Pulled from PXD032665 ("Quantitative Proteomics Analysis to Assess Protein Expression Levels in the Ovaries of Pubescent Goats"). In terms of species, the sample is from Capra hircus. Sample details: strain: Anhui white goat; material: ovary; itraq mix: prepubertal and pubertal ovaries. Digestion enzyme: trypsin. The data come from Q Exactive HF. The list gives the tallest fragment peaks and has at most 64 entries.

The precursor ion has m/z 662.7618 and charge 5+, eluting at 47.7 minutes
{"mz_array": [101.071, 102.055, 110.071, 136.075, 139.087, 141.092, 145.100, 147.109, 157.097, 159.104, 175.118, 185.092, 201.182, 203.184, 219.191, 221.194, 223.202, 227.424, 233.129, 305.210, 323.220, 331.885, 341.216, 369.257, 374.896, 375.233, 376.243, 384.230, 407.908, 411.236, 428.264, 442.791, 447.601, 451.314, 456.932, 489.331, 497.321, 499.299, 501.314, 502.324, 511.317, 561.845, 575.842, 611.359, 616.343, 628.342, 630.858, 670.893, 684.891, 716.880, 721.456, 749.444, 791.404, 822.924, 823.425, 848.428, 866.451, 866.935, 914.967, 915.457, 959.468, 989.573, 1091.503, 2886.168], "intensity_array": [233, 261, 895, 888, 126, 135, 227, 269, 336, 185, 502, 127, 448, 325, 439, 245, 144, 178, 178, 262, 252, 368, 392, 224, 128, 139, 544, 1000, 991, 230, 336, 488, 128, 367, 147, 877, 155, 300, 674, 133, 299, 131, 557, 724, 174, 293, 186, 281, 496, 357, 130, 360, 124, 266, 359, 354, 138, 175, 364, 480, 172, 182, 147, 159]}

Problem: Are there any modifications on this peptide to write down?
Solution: Yes, modified as follows: an iTRAQ 8-plex tag on the N-terminus and an iTRAQ 8-plex tag on K1.

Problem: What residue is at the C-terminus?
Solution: Arginine (R)

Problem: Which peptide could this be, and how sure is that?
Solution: [iTRAQ8plex]-K[iTRAQ8plex]FHEAFIPSPDGDRDIFIDGVVAR [0.99]

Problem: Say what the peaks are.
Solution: {"y1 +R": 175.118, "y5": 501.314, "y6 +D": 616.343, "y9 +IFI": 989.573, "y11^2 +RD": 630.858, "y13^2 +GD": 716.880, "y15^2 +PD": 822.924, "y16^2 +S": 866.451, "y17^2 +P": 914.967, "b1^2 +[iTRAQ8plex]-K[iTRAQ8plex]": 369.257, "b2^2 +F": 442.791, "b3^2 +H": 511.317, "b3^3": 341.216, "b4^2 +E": 575.842, "b4^3": 384.230, "b5^2 +A": 611.359, "b5^3": 407.908, "b6^2 +F": 684.891, "b6^3": 456.932, "b3-H2O^2": 502.324, "int. GV": 157.097, "int. PS": 185.092, "imm. E": 102.055, "imm. H": 110.071, "whole tag": 305.210, "y15^2 isotope": 823.425}

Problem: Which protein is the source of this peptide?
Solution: DIS3-like exonuclease 2 (DIS3L2, A0A8C2N9K9), residues 79 to 102.

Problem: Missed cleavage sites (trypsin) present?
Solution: 2, located after K1 and R14.

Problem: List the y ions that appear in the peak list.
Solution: y1, y5, y6, y9, y11, y13, y15, y16 and y17.

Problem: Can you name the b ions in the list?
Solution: b1, b2, b3, b4, b5 and b6.